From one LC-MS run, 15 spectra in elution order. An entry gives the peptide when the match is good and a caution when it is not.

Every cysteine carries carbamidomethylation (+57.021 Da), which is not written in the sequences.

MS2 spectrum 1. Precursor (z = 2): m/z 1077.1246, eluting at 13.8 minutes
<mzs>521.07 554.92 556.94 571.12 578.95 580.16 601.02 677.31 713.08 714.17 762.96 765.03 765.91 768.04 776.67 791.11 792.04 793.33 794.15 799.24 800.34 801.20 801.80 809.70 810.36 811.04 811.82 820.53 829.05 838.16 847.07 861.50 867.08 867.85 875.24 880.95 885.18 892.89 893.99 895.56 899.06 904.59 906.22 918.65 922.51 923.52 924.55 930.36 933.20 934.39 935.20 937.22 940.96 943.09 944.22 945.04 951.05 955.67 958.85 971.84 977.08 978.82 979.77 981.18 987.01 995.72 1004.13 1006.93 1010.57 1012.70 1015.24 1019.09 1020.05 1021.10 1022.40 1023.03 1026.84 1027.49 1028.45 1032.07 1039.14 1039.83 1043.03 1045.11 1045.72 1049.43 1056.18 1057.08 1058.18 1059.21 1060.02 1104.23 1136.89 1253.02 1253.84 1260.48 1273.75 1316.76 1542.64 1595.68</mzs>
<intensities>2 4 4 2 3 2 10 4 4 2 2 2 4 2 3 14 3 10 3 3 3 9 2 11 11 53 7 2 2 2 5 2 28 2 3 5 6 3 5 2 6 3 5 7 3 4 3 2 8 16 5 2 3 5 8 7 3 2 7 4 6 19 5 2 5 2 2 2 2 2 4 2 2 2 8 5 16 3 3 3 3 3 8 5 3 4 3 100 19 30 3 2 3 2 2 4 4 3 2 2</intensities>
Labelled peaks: none
Ranking: unidentified
Observed mass: 2152.235 Da

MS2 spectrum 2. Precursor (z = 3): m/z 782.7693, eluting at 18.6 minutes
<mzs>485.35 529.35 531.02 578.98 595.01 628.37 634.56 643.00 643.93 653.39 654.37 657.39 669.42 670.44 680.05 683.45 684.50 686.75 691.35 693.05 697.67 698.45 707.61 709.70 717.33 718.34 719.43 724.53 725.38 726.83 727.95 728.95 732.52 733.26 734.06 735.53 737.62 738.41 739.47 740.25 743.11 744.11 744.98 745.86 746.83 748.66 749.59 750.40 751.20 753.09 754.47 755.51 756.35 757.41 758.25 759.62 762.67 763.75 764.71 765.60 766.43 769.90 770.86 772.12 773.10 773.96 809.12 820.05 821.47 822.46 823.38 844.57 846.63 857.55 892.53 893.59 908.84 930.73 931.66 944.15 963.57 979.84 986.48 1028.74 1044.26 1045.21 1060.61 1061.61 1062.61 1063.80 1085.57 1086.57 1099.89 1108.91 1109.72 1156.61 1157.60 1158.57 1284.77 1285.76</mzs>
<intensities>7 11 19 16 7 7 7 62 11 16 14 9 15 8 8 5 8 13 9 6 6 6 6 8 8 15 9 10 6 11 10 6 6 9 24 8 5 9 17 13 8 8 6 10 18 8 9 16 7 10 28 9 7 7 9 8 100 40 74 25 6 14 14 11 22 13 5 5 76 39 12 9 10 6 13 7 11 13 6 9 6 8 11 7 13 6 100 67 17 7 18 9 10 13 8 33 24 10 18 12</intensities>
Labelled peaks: none
Ranking: no peptide assigned
Observed mass: 2345.286 Da

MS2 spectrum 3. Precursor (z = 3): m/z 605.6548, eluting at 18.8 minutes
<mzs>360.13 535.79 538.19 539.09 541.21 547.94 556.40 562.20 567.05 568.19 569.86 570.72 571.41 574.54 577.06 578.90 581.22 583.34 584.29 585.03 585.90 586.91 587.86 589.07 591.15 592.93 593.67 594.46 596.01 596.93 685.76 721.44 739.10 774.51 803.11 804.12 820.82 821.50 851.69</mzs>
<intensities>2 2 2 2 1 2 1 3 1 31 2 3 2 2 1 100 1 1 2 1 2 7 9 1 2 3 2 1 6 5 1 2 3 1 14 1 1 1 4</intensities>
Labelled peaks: 568.19 (y16(3+)), 587.86 (y10-H2O(2+)), 739.10 (y13(2+)), 803.11 (y15(2+)), 851.69 (y16(2+))
Ranking:
#1 LPGAGARPEGTVQYKDR	0.90
Molecular formula: C78H127N25O25
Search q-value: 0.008
Taxon: Chlamydomonas reinhardtii
Observed mass: 1813.943 Da

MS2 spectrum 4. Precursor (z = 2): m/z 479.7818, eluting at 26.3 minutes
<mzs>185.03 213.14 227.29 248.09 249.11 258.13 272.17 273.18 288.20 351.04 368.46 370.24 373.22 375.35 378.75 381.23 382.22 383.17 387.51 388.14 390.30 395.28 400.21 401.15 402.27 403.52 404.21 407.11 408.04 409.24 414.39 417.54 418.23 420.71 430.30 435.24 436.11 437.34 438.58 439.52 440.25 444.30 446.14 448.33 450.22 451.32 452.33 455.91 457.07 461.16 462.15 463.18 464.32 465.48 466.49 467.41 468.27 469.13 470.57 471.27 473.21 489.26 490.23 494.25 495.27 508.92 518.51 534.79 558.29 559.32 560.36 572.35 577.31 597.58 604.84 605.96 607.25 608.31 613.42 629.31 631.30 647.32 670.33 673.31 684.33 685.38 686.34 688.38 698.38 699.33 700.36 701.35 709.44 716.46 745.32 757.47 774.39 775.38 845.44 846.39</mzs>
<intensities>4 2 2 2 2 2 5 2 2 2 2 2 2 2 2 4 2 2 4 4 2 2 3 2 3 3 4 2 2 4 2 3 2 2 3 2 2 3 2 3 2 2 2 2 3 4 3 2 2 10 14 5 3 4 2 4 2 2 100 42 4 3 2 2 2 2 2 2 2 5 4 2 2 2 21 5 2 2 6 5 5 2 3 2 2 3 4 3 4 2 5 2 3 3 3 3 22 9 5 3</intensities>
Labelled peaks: 185.03 (b2), 258.13 (a3), 373.22 (y3), 400.21 (b4), 430.30 (y4), 470.57 (parent-H2O(2+)), 559.32 (y5), 774.39 (y7), 775.38 (y7 13C), 845.44 (y8)
Ranking:
#1 IATNEGLLK	0.85
#2 something else	0.15
Molecular formula: C42H75N11O14
Observed mass: 957.549 Da

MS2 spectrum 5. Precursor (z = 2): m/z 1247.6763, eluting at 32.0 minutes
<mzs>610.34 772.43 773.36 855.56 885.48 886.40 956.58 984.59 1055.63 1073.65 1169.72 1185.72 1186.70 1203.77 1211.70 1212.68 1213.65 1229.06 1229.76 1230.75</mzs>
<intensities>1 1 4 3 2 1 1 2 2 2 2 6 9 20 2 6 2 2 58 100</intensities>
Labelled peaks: none
Ranking: no reliable match
Observed mass: 2493.338 Da

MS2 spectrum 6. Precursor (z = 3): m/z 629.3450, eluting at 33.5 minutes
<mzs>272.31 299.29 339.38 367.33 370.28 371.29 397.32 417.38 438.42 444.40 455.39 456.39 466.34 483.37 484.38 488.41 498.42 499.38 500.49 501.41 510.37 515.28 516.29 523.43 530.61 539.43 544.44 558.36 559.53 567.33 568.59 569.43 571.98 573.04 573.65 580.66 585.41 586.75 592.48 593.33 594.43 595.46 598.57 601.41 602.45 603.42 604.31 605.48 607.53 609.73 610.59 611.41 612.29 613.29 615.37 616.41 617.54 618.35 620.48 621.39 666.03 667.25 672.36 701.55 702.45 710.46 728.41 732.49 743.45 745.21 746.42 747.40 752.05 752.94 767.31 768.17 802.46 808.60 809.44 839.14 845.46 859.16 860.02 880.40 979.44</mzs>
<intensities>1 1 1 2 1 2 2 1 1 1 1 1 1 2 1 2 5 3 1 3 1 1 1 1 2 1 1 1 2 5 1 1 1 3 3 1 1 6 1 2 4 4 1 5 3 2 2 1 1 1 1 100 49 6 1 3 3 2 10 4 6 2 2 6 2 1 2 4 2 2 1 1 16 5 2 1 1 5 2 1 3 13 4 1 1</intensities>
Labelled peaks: none
Ranking: not identified
Observed mass: 1885.013 Da

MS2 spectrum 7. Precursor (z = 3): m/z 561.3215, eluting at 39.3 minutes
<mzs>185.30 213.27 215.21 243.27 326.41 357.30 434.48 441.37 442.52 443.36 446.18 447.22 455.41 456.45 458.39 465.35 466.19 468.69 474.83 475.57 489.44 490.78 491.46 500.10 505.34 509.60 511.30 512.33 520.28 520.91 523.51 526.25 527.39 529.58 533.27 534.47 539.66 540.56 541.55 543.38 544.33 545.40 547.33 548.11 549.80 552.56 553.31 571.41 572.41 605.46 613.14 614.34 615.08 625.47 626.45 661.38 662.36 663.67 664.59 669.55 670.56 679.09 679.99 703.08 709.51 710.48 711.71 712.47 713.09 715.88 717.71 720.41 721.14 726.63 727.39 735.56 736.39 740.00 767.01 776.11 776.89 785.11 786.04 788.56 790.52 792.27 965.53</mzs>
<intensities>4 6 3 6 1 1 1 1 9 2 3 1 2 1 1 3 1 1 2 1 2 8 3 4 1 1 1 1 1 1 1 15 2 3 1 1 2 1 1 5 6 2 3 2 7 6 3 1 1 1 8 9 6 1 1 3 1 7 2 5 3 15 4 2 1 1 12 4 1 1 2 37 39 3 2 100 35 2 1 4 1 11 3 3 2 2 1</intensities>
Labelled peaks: 215.21 (a2), 243.27 (b2), 442.52 (y8(2+)), 613.14 (y11(2+)), 663.67 (y12(2+)), 711.71 (y13-H2O(2+)), 720.41 (y13(2+)), 785.11 (y14(2+))
Ranking:
#1 LENTLLDSSPRPLVK	0.95
Molecular formula: C74H128N20O24
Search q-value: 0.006
Taxon: Chlamydomonas reinhardtii
Observed mass: 1680.943 Da

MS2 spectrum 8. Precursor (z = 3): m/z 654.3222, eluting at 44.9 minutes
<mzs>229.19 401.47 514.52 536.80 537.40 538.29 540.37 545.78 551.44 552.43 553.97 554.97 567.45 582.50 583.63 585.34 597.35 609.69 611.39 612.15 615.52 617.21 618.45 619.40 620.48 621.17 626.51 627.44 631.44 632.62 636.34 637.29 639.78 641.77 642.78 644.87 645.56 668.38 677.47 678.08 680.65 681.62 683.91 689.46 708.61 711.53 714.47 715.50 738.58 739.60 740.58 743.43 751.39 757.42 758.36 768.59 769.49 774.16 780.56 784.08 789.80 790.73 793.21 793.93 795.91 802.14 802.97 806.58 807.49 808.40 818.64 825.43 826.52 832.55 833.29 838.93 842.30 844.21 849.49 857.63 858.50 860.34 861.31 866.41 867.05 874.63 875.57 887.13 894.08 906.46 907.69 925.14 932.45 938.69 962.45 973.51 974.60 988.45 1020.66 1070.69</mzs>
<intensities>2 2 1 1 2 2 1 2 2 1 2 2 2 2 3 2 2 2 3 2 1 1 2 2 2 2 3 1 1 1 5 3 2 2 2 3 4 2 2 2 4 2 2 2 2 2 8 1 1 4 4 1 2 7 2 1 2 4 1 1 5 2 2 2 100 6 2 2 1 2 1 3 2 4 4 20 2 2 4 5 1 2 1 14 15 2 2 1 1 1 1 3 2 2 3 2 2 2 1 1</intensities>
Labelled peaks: 582.50 (y4), 714.47 (b6-NH3), 715.50 (b6-NH3 13C), 802.14 (y12(2+)), 825.43 (y6), 826.52 (y6 13C), 860.34 (b7), 861.31 (b7 13C), 866.41 (y13(2+)), 988.45 (y7)
Ranking:
#1 TKEQMLELYNEFCKK	0.90
Molecular formula: C86H137N21O27S2
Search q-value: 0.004
Observed mass: 1959.945 Da

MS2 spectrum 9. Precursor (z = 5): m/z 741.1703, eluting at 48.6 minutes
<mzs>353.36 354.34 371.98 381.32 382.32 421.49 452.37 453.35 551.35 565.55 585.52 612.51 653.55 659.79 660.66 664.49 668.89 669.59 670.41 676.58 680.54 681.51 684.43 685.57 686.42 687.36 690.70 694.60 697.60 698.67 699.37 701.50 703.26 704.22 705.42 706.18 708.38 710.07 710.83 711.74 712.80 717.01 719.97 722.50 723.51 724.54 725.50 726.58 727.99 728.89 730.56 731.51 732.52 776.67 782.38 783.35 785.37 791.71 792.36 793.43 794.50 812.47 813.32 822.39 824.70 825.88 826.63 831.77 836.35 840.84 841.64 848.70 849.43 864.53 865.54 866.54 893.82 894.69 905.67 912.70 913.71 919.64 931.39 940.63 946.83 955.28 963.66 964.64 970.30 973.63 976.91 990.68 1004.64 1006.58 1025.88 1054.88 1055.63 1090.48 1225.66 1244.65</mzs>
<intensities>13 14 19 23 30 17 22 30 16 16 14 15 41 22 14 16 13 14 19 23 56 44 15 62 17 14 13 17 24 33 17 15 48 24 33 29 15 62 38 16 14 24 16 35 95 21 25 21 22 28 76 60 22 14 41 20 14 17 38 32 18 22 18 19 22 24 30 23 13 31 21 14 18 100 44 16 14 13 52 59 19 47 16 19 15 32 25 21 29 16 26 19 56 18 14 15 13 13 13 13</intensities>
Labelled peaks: none
Ranking: no reliable match
Observed mass: 3700.815 Da

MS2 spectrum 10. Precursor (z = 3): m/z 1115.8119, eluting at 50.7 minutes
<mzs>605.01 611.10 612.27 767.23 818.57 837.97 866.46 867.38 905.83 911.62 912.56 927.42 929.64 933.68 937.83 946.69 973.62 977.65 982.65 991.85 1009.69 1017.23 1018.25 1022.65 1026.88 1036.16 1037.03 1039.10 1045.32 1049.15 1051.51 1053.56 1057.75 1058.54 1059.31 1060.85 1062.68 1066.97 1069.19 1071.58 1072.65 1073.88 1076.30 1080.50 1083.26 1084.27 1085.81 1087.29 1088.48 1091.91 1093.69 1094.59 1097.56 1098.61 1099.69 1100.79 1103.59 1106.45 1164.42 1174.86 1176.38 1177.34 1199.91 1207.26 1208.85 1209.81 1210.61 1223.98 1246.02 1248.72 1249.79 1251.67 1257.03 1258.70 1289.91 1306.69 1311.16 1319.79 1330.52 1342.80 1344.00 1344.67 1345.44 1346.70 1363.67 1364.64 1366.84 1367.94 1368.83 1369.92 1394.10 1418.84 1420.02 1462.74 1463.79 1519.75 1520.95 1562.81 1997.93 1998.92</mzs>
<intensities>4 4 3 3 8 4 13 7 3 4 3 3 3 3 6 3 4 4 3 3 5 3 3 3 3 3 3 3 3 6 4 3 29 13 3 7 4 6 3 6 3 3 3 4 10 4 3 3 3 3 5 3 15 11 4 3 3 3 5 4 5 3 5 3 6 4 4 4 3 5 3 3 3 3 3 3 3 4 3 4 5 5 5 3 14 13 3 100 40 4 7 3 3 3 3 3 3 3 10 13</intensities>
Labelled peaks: none
Ranking: no confident match
Observed mass: 3344.414 Da

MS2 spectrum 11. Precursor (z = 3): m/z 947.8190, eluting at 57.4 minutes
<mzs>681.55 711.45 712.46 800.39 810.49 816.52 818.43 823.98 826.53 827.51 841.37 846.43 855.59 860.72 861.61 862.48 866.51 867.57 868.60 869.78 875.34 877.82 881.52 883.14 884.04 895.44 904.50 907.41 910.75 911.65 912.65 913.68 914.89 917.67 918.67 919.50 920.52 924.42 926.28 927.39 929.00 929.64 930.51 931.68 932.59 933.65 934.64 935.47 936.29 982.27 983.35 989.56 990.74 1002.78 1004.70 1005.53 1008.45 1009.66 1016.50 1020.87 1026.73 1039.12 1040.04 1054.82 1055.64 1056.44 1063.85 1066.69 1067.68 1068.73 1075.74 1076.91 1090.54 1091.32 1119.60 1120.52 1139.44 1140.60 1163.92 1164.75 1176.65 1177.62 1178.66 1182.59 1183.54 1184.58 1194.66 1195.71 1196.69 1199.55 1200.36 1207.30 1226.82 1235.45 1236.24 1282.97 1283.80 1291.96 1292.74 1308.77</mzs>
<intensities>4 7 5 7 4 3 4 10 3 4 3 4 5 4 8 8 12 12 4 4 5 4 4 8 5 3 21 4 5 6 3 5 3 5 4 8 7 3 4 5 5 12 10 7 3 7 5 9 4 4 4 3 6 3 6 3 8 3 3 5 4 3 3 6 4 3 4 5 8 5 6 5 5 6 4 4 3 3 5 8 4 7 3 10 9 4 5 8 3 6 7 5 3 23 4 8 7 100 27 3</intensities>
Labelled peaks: 904.50 (b28(3+)), 1139.44 (b12), 1235.45 (b26(2+)), 1282.97 (b27-H2O(2+) or b27-NH3(2+)), 1291.96 (b27(2+))
Ranking:
#1 ANSAQGQGPNVDKADEALAAAEAFAALKL	0.65
#2 something else	0.35
Observed mass: 2840.435 Da

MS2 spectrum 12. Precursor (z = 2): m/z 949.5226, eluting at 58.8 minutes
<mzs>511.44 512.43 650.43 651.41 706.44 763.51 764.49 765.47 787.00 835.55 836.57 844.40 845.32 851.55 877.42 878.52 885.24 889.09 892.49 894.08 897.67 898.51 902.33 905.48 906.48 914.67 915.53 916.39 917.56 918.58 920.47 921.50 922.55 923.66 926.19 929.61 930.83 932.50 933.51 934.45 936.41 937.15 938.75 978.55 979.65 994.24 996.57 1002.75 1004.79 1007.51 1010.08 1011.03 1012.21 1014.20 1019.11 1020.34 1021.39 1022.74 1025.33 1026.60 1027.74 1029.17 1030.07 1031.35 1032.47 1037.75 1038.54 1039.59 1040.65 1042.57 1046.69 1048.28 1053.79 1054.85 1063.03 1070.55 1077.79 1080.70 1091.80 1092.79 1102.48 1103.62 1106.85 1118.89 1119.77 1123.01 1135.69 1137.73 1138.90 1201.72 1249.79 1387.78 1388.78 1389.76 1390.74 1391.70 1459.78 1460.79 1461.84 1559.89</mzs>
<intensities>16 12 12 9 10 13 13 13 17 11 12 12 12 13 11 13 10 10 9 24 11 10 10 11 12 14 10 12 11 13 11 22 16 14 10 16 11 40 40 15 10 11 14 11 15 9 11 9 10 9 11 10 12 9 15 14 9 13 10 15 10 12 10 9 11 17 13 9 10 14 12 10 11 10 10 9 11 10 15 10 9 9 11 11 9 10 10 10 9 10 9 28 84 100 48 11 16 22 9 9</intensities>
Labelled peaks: none
Ranking: unassigned
Observed mass: 1897.031 Da

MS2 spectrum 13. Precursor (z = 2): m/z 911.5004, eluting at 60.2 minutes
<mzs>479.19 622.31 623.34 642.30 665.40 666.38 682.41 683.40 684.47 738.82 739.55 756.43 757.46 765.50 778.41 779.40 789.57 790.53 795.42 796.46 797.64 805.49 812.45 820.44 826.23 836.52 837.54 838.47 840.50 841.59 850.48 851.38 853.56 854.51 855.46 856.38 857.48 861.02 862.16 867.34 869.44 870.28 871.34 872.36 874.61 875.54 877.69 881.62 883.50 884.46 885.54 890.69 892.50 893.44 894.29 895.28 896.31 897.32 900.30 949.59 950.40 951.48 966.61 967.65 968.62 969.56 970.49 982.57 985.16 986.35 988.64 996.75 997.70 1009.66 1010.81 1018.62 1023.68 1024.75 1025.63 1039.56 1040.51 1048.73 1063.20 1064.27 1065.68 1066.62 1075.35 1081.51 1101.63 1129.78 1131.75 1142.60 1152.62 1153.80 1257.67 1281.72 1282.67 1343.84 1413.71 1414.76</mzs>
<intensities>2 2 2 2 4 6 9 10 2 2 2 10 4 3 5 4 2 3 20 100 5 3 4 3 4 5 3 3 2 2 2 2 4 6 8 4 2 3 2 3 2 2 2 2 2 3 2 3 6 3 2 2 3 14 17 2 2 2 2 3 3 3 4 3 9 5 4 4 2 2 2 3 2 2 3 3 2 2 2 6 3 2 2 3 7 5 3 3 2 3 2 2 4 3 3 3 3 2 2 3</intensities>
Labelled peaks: none
Ranking: unidentified
Observed mass: 1820.986 Da

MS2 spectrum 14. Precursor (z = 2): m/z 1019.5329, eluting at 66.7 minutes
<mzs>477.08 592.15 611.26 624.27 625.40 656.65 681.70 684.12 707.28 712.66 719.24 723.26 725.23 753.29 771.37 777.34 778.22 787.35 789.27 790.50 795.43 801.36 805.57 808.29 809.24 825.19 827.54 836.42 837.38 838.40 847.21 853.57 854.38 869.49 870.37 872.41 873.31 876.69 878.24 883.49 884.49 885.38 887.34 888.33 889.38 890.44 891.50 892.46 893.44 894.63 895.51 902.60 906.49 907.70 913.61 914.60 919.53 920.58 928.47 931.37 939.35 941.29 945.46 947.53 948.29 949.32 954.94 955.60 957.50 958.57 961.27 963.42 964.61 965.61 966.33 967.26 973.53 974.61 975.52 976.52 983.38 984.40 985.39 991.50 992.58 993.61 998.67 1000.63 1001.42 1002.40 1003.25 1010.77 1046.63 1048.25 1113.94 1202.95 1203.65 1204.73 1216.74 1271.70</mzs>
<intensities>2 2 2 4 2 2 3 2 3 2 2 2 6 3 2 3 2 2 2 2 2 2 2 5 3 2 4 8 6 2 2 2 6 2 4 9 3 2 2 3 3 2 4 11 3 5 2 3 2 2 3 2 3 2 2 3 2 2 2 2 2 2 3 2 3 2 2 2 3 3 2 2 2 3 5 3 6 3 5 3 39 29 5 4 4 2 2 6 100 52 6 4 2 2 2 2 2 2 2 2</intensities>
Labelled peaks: none
Ranking: unassigned
Observed mass: 2037.051 Da

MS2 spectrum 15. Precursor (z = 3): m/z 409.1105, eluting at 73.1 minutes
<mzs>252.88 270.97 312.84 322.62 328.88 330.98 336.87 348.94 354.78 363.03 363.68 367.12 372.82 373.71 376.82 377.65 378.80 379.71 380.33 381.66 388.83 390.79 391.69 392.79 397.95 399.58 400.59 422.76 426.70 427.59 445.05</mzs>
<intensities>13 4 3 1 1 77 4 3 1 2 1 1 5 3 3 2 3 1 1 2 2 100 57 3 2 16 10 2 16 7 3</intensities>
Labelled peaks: none
Ranking: unassigned
Observed mass: 1224.310 Da

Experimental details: Taxon: Chlamydomonas reinhardtii. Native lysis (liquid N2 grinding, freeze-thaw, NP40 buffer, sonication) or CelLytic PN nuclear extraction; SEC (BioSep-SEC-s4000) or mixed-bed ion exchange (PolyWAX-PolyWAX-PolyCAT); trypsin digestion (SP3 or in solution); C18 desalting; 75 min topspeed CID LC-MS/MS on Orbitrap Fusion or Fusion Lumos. Sample details: run type: fraction series; material: whole cells; fraction: 50. Digestion enzyme: trypsin. The technique used to fragment the peptides was CID. The fragment scans are low resolution (about ±0.5 m/z).